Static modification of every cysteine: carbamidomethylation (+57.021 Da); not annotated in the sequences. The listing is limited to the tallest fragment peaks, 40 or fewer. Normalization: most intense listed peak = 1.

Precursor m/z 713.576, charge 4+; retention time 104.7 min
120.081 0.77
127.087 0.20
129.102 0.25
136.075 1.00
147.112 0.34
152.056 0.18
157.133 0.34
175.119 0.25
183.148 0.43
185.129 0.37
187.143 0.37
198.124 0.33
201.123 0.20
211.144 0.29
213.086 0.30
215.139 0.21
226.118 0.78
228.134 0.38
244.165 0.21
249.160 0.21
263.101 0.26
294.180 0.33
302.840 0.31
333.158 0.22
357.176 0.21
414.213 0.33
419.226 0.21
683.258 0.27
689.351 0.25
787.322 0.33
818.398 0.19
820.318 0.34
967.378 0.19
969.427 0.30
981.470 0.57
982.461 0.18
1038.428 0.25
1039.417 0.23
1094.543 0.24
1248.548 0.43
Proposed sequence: LYHEEDVTLYDPQPIAFHCTCSR
Confidence in the match: probable, 90%
PTMs: only the fixed ones | Formula: C125H183N33O40S2 | Calculated mass: 2850.2742 Da | Cleavages seen: 8 of 22 | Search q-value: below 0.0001 | Taxon: Proteus mirabilis | Measured neutral mass: 2850.275 Da | Order taken from the database: L1-H3, E4-D6, V7-Q13, P14-I15, C19-S22
Ions assigned: 136.08 is Y immonium, 120.08 is F immonium, 1248.55 is y10, 820.32 is y6, 787.32 is b6, 414.21 is b3, 969.43 is b8-H2O, 683.26 is y5, 1038.43 is y8, 175.12 is y1, 249.16 is a2, 967.38 is y7

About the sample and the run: Organisms in this study: Candida albicans and Proteus mirabilis HI4320. Sample details: strain: HI4320; medium: KBM cell culture medium; treatment: none (unconditioned medium); time: 5 h. Digestion of the proteins employed trypsin. The data come from Q Exactive HF.